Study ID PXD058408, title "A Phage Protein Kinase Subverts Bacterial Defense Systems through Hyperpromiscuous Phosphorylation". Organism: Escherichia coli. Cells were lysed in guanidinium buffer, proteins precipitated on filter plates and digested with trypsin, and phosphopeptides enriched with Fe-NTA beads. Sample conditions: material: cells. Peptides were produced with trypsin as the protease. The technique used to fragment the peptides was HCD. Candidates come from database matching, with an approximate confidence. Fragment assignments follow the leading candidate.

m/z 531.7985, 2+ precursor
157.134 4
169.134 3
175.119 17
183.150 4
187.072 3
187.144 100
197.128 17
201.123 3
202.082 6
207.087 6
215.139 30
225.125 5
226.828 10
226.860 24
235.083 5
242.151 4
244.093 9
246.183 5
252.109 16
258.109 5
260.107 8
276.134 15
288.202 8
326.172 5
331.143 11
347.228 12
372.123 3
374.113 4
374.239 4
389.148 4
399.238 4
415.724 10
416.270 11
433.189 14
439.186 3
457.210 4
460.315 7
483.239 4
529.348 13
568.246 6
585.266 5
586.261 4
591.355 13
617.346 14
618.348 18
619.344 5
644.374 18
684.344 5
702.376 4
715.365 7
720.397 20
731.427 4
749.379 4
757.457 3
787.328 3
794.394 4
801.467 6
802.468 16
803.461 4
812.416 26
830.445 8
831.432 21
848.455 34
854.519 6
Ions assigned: a2 187.144, b2-H2O 197.128, int. TV 201.123, b2 215.139, int. LQ 242.151, y2 246.183, int. QE 258.109, b3-NH3 326.172, y3 347.228, int. QEM 389.148, y7-H2O^2 415.724, y4 460.315, b5-H2O 585.266, b5-NH3 586.261, y5 591.355, y6 720.397, y7-H2O 830.445, y7-NH3 831.432, y7 848.455
ID: TLQEMLTVK
Certainty: 99%
Molecular formula: C46H83N11O15S | Calculated mass: 1061.5791 Da | Measured neutral mass: 1061.582 Da